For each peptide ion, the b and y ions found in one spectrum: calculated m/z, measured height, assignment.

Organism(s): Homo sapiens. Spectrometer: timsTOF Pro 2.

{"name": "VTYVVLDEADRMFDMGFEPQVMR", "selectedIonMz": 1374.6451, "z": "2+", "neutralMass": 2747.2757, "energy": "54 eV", "mz_array": [405.2278,562.3235,630.3392,1094.5122,1356.6075], "intensity_array": [100,59,62,26,26], "label": ["y3","b5","y5","y9","y11"]}

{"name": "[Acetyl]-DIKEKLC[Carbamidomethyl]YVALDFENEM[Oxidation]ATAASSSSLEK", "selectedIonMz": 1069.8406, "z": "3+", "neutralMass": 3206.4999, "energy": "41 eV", "mz_array": [276.1554,389.2395,476.2715,563.3035,650.3356,737.3676,808.4047,879.4418,973.4384,980.4895,1051.5266,1114.5161,1165.0399,1236.0770,1490.7560], "intensity_array": [35,89,100,21,79,44,23,52,40,18,16,16,45,34,81], "label": ["y2","y3","y4","y5","y6","y7","y8","y9","y18^2","y10","y11","b18^2","b19^2","b21^2","b12"]}

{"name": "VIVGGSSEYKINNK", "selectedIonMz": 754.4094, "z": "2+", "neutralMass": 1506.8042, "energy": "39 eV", "mz_array": [261.1557,312.2282,369.2496,375.1987,426.2711,488.2827,513.3031,616.3777,729.3777,779.4410,908.4836,995.5156,1082.5476,1133.6201,1139.5691,1196.5906,1295.6591,1361.7059], "intensity_array": [61,46,59,23,25,100,19,61,62,23,23,54,67,22,10,38,9,14], "label": ["y2","b3","b4","y3","b5","y4","b6","y5","b8","y6","y7","y8","y9","b11","y10","y11","y12","b13"]}

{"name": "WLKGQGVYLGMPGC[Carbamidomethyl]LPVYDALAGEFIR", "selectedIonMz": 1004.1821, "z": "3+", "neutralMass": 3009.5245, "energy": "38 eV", "mz_array": [435.2714,466.7531,551.8058,613.3456,617.3260,621.3355,675.8563,692.3726,732.3983,769.4355,774.3785,805.4567,830.9205,876.4938,879.4470,889.4507,928.9811,932.4988,983.4817,991.5208,1010.5128,1045.5829,1121.5554,1154.5841,1160.0869,1233.6449,1350.7052,1387.7191,1463.7893,1660.8339], "intensity_array": [12,42,100,26,48,62,43,48,58,27,37,34,44,50,32,31,23,51,29,50,24,23,50,38,47,63,13,28,12,17], "label": ["y3","b8^2","b10^2","b5","b11^2","y5","y12^2","y6","y13^2","b7","b14^2","y7","b15^2","y8","b16^2","y16^2","b17^2","b8","y18^2","y9","b18^2","b9","y20^2","y10","b21^2","b11","y12","b13","y13","b15"]}

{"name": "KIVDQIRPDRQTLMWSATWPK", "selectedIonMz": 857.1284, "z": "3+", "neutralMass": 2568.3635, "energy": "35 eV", "mz_array": [244.1656,456.2816,611.3568,675.3860,752.8901,858.9299,1057.5519,1065.6051,1070.5702,1163.6099,1164.5995], "intensity_array": [36,20,33,29,28,100,18,8,8,34,24], "label": ["y2","b4","b10^2","b11^2","y12^2","y14^2","y17^2","b9","b18^2","b19^2","y19^2"]}

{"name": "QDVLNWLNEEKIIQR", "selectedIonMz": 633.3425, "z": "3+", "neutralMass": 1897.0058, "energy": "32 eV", "mz_array": [329.2239,343.1612,416.2616,515.2880,529.3456,571.8300,657.4406,664.8697,721.8912,778.4332,1029.5687,1142.6528], "intensity_array": [24,39,98,22,59,20,43,45,82,100,47,20], "label": ["y5^2","b3","y3","y8^2","y4","y9^2","y5","y10^2","y11^2","y12^2","y8","y9"]}

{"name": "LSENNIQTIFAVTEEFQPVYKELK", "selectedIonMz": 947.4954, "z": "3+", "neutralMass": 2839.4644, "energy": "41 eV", "mz_array": [330.1660,389.2395,438.7631,444.2089,517.3344,558.2518,671.3359,680.3978,705.3692,755.8930,799.3945,805.4272,840.9458,876.5189,914.4800,971.0220,1004.5775,1021.5459,1085.5752,1142.1172,1151.6459,1199.1387,1231.6317,1256.1602,1320.6814,1347.6866,1364.1974,1409.7311,1510.7788], "intensity_array": [36,46,54,32,48,61,74,33,30,37,24,41,30,46,49,71,23,96,100,27,49,38,11,41,82,34,12,11,11], "label": ["b3","y3","y7^2","b4","y4","b5","b6","y5","y11^2","y12^2","b7","y13^2","y14^2","y7","y15^2","y16^2","y8","y17^2","y18^2","y19^2","y9","y20^2","b11","y21^2","y22^2","b23^2","y23^2","y11","y12"]}